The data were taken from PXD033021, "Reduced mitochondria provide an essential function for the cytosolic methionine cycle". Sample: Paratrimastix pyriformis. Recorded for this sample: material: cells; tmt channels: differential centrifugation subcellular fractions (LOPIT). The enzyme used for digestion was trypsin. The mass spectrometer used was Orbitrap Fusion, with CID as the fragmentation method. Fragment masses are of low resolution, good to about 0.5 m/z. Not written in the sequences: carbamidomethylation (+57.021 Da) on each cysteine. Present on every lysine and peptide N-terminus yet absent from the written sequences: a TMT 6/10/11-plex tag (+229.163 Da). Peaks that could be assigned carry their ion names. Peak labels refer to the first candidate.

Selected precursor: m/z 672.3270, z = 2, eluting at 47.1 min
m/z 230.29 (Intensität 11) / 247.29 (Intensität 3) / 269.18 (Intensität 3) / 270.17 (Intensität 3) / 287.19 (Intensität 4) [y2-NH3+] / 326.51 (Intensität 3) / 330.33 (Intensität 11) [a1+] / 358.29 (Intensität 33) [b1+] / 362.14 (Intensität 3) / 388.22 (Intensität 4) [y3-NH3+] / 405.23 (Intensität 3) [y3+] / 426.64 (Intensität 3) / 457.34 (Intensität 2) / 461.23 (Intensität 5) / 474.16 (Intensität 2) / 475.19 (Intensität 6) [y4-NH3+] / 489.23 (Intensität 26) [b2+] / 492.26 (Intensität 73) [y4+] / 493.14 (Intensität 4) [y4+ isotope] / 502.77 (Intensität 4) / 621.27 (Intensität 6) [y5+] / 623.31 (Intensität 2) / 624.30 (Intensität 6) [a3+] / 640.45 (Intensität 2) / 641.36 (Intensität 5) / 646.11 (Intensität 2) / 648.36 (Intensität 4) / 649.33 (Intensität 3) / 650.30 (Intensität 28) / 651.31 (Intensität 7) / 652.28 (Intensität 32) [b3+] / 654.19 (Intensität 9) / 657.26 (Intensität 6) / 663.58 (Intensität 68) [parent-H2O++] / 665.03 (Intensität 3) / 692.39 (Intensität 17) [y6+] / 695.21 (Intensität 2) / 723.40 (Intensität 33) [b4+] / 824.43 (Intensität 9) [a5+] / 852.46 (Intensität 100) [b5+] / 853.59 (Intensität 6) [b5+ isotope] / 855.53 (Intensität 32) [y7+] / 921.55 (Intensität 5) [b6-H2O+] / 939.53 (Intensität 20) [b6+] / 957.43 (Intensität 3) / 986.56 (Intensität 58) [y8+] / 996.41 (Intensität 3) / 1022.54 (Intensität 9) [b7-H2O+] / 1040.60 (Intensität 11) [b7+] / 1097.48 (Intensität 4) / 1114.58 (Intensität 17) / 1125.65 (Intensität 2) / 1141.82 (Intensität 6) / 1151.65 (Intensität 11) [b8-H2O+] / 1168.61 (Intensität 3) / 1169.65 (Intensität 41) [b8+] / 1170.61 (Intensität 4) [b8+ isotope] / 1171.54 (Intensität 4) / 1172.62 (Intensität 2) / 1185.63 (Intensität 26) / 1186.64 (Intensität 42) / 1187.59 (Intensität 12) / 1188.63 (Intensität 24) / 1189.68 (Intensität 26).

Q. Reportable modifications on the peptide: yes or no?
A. No, there is none to report.

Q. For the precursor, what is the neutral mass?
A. Using (m/z − 1.00728) × 2, the mass is 1342.639 Da.

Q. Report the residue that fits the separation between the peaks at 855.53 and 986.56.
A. Peak-to-peak difference 131.03; matches methionine (M), residue mass 131.04.

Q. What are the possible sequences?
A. QMYAESTER
Conf.: 99%

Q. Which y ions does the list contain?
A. y3, y4, y5, y6, y7 and y8.

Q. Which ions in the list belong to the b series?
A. b1, b2, b3, b4, b5, b6, b7 and b8.